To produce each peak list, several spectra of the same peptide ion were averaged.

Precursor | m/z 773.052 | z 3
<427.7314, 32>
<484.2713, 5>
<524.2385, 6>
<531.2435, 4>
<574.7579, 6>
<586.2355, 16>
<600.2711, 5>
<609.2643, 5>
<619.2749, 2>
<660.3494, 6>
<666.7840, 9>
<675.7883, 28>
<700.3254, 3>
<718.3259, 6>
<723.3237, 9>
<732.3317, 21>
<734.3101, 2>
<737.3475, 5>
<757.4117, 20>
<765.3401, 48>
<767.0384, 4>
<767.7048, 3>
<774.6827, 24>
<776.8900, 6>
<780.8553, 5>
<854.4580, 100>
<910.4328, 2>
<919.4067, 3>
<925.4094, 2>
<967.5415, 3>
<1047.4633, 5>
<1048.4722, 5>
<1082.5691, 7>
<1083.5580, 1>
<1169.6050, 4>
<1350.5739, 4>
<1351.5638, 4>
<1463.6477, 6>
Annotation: y8^2 427.7314 | y9^2 484.2713 | b10^2 524.2385 | b5 531.2435 | b11^2 574.7579 | int. PGQTSD 586.2355 | b6-H2O 600.2711 | b12-H2O^2 609.2643 | y6 660.3494 | b13-H2O^2 666.7840 | b13^2 675.7883 | b14-H2O^2 723.3237 | b14^2 732.3317 | a7 737.3475 | y7 757.4117 | b7 765.3401 | precursor-H2O^3 767.0384 | y15^2 776.8900 | b15^2 780.8553 | y8 854.4580 | b9 919.4067 | y9 967.5415 | b10 1047.4633 | b10 M+1 1048.4722 | y10 1082.5691 | y10 M+1 1083.5580 | y11 1169.6050 | b13 1350.5739 | b13 M+1 1351.5638 | b14 1463.6477
Best match: RDSTASFPGQTSDLPPPTSSLR
ID confidence: 0.90
Mods: none
Calculated monoisotopic mass: 2316.1346 Da
Intensity explained: 89%
Bond coverage: 10 of 21
Order not shown by the fragments: R1-A5, S6-F7, P8-G9, P17-R22

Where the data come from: The origin of the sample is Zea mays. Ions fragmented via CID.